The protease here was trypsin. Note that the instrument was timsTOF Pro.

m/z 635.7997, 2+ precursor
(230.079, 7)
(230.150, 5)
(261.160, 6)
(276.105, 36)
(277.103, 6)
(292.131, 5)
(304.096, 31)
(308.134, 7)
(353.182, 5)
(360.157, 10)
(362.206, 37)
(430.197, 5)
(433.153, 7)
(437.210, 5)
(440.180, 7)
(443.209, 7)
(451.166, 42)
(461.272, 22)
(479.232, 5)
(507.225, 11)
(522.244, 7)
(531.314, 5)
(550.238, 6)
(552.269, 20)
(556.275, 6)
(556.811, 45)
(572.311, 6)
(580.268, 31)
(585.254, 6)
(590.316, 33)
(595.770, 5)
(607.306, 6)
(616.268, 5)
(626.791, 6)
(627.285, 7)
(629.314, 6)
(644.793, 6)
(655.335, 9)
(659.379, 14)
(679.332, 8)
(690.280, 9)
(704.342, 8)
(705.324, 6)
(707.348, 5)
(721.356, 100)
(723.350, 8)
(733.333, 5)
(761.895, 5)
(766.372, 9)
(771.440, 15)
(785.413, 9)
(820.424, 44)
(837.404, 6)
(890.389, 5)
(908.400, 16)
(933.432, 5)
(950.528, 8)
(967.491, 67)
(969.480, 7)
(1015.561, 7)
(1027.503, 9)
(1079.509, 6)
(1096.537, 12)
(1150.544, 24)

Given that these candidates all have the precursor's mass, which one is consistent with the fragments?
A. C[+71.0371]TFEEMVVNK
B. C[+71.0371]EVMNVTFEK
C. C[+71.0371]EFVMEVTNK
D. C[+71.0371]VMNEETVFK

It is C, C[+71.0371]EFVMEVTNK. The matched b and y ions number 3 for A, 3 for B, 11 for C and 1 for D.

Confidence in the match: very strong, 99%
Ion assignments: 261.160 = y2, 362.206 = y3, 461.272 = y4, 590.316 = y5, 721.356 = y6, 820.424 = y7, 967.491 = y8, 1096.537 = y9, 304.096 = b2, 451.166 = b3, 550.238 = b4, 572.311 = y5-H2O, 704.342 = y6-NH3, 1079.509 = y9-NH3, 433.153 = b3-H2O, 276.105 = a2, 626.791 = parent-H2O(2+), 627.285 = parent-NH3(2+), 360.157 = int. VME, 507.225 = int. EFVM